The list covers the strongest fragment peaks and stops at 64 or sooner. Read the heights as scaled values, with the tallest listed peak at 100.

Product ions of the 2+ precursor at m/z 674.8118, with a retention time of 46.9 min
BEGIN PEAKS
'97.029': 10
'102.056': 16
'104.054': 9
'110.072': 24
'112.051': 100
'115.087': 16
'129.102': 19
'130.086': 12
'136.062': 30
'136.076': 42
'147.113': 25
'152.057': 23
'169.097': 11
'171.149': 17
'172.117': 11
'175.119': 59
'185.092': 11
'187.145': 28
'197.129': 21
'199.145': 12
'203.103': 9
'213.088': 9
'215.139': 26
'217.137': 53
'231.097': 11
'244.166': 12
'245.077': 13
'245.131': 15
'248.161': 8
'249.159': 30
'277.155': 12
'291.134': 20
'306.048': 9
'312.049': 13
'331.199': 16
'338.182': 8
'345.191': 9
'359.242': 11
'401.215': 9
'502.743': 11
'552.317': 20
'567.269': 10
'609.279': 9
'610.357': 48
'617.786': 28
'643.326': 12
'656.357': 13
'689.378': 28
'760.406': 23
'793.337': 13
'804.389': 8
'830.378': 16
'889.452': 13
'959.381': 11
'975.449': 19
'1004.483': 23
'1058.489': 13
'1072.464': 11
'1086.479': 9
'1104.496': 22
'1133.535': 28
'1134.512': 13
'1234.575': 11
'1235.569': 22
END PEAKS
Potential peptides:
- MLEGNSEENGLR (confidence 0.90)
Calculated mass: 1347.6089 Da; Precursor error: +0.1 ppm; Intensity explained: 17%; Backbone bonds with an ion: 4 of 11; Species: Caenorhabditis elegans; Order taken from the database: M1-L2, G4-N5, S6-L11
Fragment matches: [(175.119, "y(1)+"), (217.137, "a(2)+"), (1104.496, "y(10)+"), (975.449, "y(9)+"), (102.056, "E immonium"), (245.131, "b(2)+"), (1086.479, "y(10)-H2O+"), (104.054, "M immonium"), (804.389, "y(7)+")]

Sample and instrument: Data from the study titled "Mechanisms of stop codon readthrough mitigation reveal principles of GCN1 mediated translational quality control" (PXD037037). Species listed for the study: Caenorhabditis elegans and Homo sapiens. The peptides come from proteins digested with trypsin. Instrument: Q Exactive HF, HCD.